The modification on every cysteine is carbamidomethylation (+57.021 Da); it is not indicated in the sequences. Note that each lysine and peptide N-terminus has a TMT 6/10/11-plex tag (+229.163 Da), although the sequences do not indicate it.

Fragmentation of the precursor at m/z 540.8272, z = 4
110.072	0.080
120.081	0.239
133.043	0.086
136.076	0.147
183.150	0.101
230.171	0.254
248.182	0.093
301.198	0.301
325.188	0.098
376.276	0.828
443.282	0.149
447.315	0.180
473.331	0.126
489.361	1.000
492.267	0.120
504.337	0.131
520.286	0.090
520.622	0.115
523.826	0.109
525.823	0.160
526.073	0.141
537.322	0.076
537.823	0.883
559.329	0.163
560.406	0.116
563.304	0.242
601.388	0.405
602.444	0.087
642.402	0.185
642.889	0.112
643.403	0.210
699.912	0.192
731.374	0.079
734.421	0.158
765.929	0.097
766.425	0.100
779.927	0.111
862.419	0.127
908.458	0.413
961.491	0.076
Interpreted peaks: y1 +K (376.276), y2 +I (489.361), y3 +I (602.444), b2 +DF (492.267), b3 +A (563.304), b6++ +PGK (537.823), b8++ +PL (642.889), b9++ +N (699.912), b10++ +C (779.927), internal-PLN (325.188), imm. F (120.081), imm. C(cam) (133.043), intact tag (230.171)
Rank 1: DFAPGKPLNCIIK
ID confidence: 0.99
Modified residues: only the fixed ones | Formula: C91[13C]12H169N20[15N]3O24S | Calculated monoisotopic mass: 2159.2745 Da | Error: +2.4 ppm | Share of listed intensity explained: 51% | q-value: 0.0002 | From protein: Aconitate hydratase, mitochondrial (Aco2, Q9ER34) | Position in protein: 731-743 | Species: Rattus norvegicus

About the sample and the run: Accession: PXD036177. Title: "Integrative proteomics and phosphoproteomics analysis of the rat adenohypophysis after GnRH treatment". The sample under study is from Rattus norvegicus. Conditions of this sample: material: adenohypophysis; multiplexed conditions: negative control and GnRH (gonadorelin) treated. Protein cleavage by trypsin. Mass spectrometer Q Exactive HF, fragmentation HCD.